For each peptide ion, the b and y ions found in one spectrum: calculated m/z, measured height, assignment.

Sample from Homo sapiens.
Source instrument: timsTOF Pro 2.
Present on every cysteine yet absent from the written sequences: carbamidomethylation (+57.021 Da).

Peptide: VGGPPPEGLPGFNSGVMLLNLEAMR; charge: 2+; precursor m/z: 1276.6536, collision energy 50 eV
Peak: 306.159 / 53 "y2"
Peak: 377.197 / 34 "y3"
Peak: 619.323 / 100 "y5"
Peak: 691.341 / 44 "b8"
Peak: 804.425 / 83 "b9"
Peak: 846.450 / 17 "y7"

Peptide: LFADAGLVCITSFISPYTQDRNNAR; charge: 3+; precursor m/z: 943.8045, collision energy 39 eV
Peak: 261.160 / 12 "b2"
Peak: 447.224 / 29 "b4"
Peak: 518.261 / 29 "b5"
Peak: 575.282 / 42 "b6"
Peak: 661.316 / 27 "y11(2+)"
Peak: 688.366 / 31 "b7"
Peak: 787.435 / 14 "b8"
Peak: 885.432 / 13 "y15(2+)"
Peak: 1021.989 / 41 "y17(2+)"
Peak: 1071.523 / 51 "y18(2+)"
Peak: 1128.066 / 55 "y19(2+)"
Peak: 1156.576 / 93 "y20(2+)"
Peak: 1192.095 / 62 "y21(2+)"
Peak: 1285.127 / 51 "y23(2+)"
Peak: 1321.624 / 100 "y11"

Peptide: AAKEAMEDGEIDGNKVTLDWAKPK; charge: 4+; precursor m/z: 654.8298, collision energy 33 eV
Peak: 244.166 / 50 "y2"
Peak: 271.176 / 20 "b3"
Peak: 366.173 / 44 "b7(2+)"
Peak: 372.261 / 17 "y3"
Peak: 400.219 / 29 "b4"
Peak: 423.687 / 29 "b8(2+)"
Peak: 429.248 / 25 "y7(2+)"
Peak: 443.298 / 57 "y4"
Peak: 452.197 / 23 "b9(2+)"
Peak: 471.256 / 17 "b5"
Peak: 479.771 / 18 "y8(2+)"
Peak: 516.719 / 28 "b10(2+)"
Peak: 593.353 / 41 "y10(2+)"
Peak: 602.297 / 17 "b6"
Peak: 629.377 / 40 "y5"
Peak: 650.375 / 23 "y11(2+)"
Peak: 678.885 / 83 "y12(2+)"
Peak: 731.339 / 51 "b7"
Peak: 736.399 / 100 "y13(2+)"
Peak: 744.404 / 68 "y6"
Peak: 780.354 / 36 "b15(2+)"
Peak: 792.941 / 40 "y14(2+)"
Peak: 829.888 / 21 "b16(2+)"
Peak: 846.366 / 20 "b8"
Peak: 857.462 / 17 "y15(2+)"
Peak: 857.488 / 17 "y7"
Peak: 885.973 / 48 "y16(2+)"
Peak: 903.388 / 29 "b9"
Peak: 943.486 / 47 "y17(2+)"
Peak: 958.536 / 41 "y8"
Peak: 1008.008 / 8 "y18(2+)"
Peak: 1032.430 / 67 "b10"
Peak: 1057.604 / 43 "y9"
Peak: 1145.514 / 41 "b11"
Peak: 1185.699 / 8 "y10"

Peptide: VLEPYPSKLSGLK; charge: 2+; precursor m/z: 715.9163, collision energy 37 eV
Peak: 342.202 / 100 "b3"
Peak: 517.334 / 42 "y5"
Peak: 602.318 / 79 "b5"
Peak: 699.371 / 19 "b6"
Peak: 732.461 / 23 "y7"
Peak: 786.403 / 74 "b7"
Peak: 829.514 / 83 "y8"
Peak: 992.578 / 79 "y9"
Peak: 1089.630 / 21 "y10"
Peak: 1218.673 / 43 "y11"

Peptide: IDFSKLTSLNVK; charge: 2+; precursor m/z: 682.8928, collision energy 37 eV
Peak: 229.118 / 61 "b2"
Peak: 360.224 / 38 "y3"
Peak: 376.187 / 19 "b3"
Peak: 463.219 / 28 "b4"
Peak: 473.308 / 21 "y4"
Peak: 560.340 / 45 "y5"
Peak: 591.314 / 27 "b5"
Peak: 661.388 / 100 "y6"
Peak: 704.398 / 13 "b6"
Peak: 774.472 / 63 "y7"
Peak: 805.445 / 11 "b7"
Peak: 892.477 / 14 "b8"
Peak: 902.567 / 25 "y8"
Peak: 989.599 / 43 "y9"
Peak: 1005.562 / 8 "b9"
Peak: 1119.604 / 6 "b10"
Peak: 1136.667 / 5 "y10"
Peak: 1218.673 / 23 "b11"
Peak: 1251.694 / 14 "y11"

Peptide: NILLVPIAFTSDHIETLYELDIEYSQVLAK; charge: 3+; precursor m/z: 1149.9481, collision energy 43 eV
Peak: 228.134 / 59 "b2"
Peak: 331.234 / 53 "y3"
Peak: 341.218 / 100 "b3"
Peak: 430.302 / 14 "y4"
Peak: 454.302 / 91 "b4"
Peak: 553.371 / 61 "b5"
Peak: 558.361 / 51 "y5"
Peak: 645.393 / 53 "y6"
Peak: 785.904 / 44 "y13(2+)"
Peak: 808.456 / 63 "y7"
Peak: 1050.583 / 48 "y9"
Peak: 1165.610 / 26 "y10"
Peak: 1234.116 / 25 "y21(2+)"
Peak: 1278.694 / 25 "y11"
Peak: 1448.237 / 43 "y25(2+)"
Peak: 1497.771 / 13 "y26(2+)"
Peak: 1554.313 / 13 "y27(2+)"
Peak: 1615.847 / 28 "b28(2+)"

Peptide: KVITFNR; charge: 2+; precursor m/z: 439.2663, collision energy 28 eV
Peak: 436.230 / 9 "y3"
Peak: 537.278 / 34 "y4"
Peak: 589.371 / 20 "b5"
Peak: 650.362 / 100 "y5"
Peak: 703.414 / 8 "b6"
Peak: 749.430 / 30 "y6"

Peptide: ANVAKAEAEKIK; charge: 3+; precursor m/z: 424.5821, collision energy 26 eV
Peak: 388.292 / 76 "y3"
Peak: 458.777 / 58 "y8(2+)"
Peak: 484.288 / 17 "b5"
Peak: 494.295 / 18 "y9(2+)"
Peak: 517.334 / 48 "y4"
Peak: 543.830 / 68 "y10(2+)"
Peak: 588.372 / 18 "y5"
Peak: 717.414 / 100 "y6"
Peak: 788.451 / 50 "y7"

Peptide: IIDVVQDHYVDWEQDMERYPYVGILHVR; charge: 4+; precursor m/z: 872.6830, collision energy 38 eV
Peak: 227.175 / 35 "b2"
Peak: 342.202 / 29 "b3"
Peak: 347.722 / 100 "y6(2+)"
Peak: 397.256 / 34 "y7(2+)"
Peak: 411.246 / 13 "y3"
Peak: 460.745 / 37 "b8(2+)"
Peak: 527.314 / 97 "y9(2+)"
Peak: 540.339 / 81 "b5"
Peak: 542.277 / 54 "b9(2+)"
Peak: 686.896 / 32 "y11(2+)"
Peak: 694.436 / 63 "y6"
Peak: 793.504 / 87 "y7"
Peak: 874.451 / 14 "y14(2+)"
Peak: 920.484 / 32 "b8"
Peak: 938.480 / 63 "y15(2+)"
Peak: 1003.002 / 39 "y16(2+)"
Peak: 1053.620 / 30 "y9"
Peak: 1096.041 / 35 "y17(2+)"
Peak: 1153.555 / 67 "y18(2+)"
Peak: 1182.615 / 33 "b10"
Peak: 1284.621 / 63 "y20(2+)"
Peak: 1297.642 / 14 "b11"
Peak: 1348.110 / 15 "b21(2+)"
Peak: 1353.150 / 15 "y21(2+)"
Peak: 1397.645 / 29 "b22(2+)"
Peak: 1474.693 / 39 "y23(2+)"

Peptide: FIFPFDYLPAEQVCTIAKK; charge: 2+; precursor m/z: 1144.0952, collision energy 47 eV
Peak: 505.281 / 27 "b4"
Peak: 720.407 / 25 "y6"
Peak: 1043.524 / 27 "b8"
Peak: 1147.614 / 60 "y10"
Peak: 1211.614 / 58 "b10"
Peak: 1244.667 / 100 "y11"

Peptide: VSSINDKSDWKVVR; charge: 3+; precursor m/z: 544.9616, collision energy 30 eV
Peak: 274.140 / 11 "b3"
Peak: 344.219 / 28 "y5(2+)"
Peak: 373.256 / 100 "y3"
Peak: 387.224 / 12 "b4"
Peak: 445.248 / 28 "y7(2+)"
Peak: 501.351 / 34 "y4"
Peak: 509.296 / 64 "y8(2+)"
Peak: 566.809 / 66 "y9(2+)"
Peak: 623.831 / 58 "y10(2+)"
Peak: 680.373 / 74 "y11(2+)"
Peak: 687.430 / 61 "y5"
Peak: 723.889 / 42 "y12(2+)"
Peak: 767.405 / 42 "y13(2+)"
Peak: 802.457 / 65 "y6"
Peak: 889.489 / 69 "y7"
Peak: 946.448 / 35 "b9"
Peak: 1017.584 / 26 "y8"
Peak: 1132.611 / 26 "y9"
Peak: 1246.654 / 23 "y10"
Peak: 1260.622 / 31 "b11"

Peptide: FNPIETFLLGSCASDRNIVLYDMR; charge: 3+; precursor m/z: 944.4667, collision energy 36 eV
Peak: 262.119 / 58 "b2"
Peak: 472.255 / 80 "b4"
Peak: 702.346 / 59 "b6"
Peak: 878.909 / 100 "y15(2+)"
Peak: 962.498 / 45 "b8"
Peak: 991.993 / 33 "y17(2+)"
Peak: 1065.527 / 75 "y18(2+)"
Peak: 1075.582 / 30 "b9"
Peak: 1116.051 / 54 "y19(2+)"
Peak: 1180.572 / 38 "y20(2+)"
Peak: 1285.641 / 80 "y22(2+)"

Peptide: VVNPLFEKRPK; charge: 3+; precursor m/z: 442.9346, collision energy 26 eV
Peak: 400.267 / 77 "y3"
Peak: 459.282 / 69 "y7(2+)"
Peak: 507.808 / 60 "y8(2+)"
Peak: 523.324 / 17 "b5"
Peak: 528.362 / 53 "y4"
Peak: 564.830 / 74 "y9(2+)"
Peak: 614.364 / 17 "y10(2+)"
Peak: 657.404 / 100 "y5"
Peak: 804.473 / 35 "y6"
Peak: 917.557 / 28 "y7"
Peak: 1014.609 / 26 "y8"

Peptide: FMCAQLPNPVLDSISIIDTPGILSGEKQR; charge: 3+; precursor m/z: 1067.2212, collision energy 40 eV
Peak: 279.116 / 8 "b2"
Peak: 439.147 / 45 "b3"
Peak: 510.184 / 10 "b4"
Peak: 542.809 / 22 "y10(2+)"
Peak: 593.333 / 77 "y11(2+)"
Peak: 638.242 / 35 "b5"
Peak: 650.846 / 38 "y12(2+)"
Peak: 704.369 / 20 "y6"
Peak: 707.388 / 23 "y13(2+)"
Peak: 751.327 / 58 "b6"
Peak: 807.446 / 21 "y15(2+)"
Peak: 817.453 / 15 "y7"
Peak: 962.422 / 44 "b8"
Peak: 1021.560 / 49 "y19(2+)"
Peak: 1084.611 / 17 "y10"
Peak: 1119.621 / 28 "y21(2+)"
Peak: 1176.642 / 20 "y22(2+)"
Peak: 1225.168 / 100 "y23(2+)"
Peak: 1281.711 / 32 "y24(2+)"
Peak: 1345.740 / 51 "y25(2+)"
Peak: 1381.258 / 21 "y26(2+)"
Peak: 1413.770 / 18 "y13"
Peak: 1461.274 / 17 "y27(2+)"